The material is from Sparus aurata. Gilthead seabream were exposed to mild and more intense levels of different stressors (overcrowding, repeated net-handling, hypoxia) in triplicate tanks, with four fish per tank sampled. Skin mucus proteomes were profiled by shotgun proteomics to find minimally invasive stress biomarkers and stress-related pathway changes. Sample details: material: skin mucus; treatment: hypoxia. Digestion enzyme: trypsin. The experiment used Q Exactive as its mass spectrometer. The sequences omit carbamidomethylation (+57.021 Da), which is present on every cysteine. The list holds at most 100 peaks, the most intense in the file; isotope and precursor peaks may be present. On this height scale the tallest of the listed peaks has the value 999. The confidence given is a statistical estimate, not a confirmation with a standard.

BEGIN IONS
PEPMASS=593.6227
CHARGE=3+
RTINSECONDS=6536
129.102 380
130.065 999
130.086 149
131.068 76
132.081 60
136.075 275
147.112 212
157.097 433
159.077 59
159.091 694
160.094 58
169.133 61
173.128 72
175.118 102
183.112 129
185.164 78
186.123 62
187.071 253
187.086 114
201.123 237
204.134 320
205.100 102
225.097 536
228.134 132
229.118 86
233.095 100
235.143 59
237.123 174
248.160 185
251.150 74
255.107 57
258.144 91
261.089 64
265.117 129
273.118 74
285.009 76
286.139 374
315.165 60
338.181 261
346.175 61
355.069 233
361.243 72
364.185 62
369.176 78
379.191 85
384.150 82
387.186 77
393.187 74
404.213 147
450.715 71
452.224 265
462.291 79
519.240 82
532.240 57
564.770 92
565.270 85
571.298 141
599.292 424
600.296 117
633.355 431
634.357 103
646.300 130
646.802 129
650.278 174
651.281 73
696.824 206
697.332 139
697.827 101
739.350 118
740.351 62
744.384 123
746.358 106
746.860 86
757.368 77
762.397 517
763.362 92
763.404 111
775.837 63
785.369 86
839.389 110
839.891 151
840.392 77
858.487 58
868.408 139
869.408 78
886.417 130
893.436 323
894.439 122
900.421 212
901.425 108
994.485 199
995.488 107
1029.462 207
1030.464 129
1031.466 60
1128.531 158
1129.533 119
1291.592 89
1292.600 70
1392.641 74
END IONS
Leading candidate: SHINFWTMEGNTLTK 0.99
Modified residues: none; Precursor error: +0.3 ppm; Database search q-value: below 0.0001; Source protein: EMAP like 2 (EML2, A0A671WED7); Organism: Sparus aurata; Residues whose order the peaks leave open: S1-H2, G10-N11
Peak assignments:
- y1-H2O, 129.10
- y1-NH3, 130.09
- y1, 147.11
- immonium W, 159.09
- immonium W isotope, 160.09
- b2, 225.10
- y2, 248.16
- internal-GNT-H2O, 255.11
- internal-GNT, 273.12
- b3, 338.18
- y3, 361.24
- b6²⁺, 393.19
- b4, 452.22
- y4, 462.29
- a5, 571.30
- b5, 599.29
- b5 isotope, 600.30
- y6, 633.36
- y6 isotope, 634.36
- b11-H2O²⁺, 650.28
- y7-H2O, 744.38
- y7, 762.40
- y7 isotope, 763.40
- b6, 785.37
- b7-H2O, 868.41
- b7-H2O isotope, 869.41
- b7, 886.42
- y8, 893.44
- y8 isotope, 894.44
- y9, 994.49
- y9 isotope, 995.49